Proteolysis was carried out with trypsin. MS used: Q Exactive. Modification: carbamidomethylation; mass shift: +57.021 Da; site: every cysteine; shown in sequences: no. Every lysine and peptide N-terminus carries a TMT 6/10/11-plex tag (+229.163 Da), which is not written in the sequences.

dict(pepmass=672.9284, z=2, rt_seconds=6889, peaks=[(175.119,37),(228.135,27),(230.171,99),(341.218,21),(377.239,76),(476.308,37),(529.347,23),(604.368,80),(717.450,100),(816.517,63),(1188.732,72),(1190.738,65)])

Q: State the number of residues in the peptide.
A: Peptide length = 9 residues.

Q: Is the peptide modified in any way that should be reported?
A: No, nothing to report.

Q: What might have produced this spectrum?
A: FVQLVQLLR
Probability: 0.99

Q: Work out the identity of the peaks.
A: 717.450 b4, 230.171 whole tag, 604.368 b3, 377.239 b1, 816.517 b5, 175.119 y1, 476.308 b2, 228.135 int VQ, 529.347 y4, 341.218 int VQL

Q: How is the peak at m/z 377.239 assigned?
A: Peak m/z 377.239 -> b1: the first residue (F), charge 1+.

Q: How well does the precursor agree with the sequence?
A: The calculated m/z equals 672.9319; accordingly, the error equals -5.2 ppm.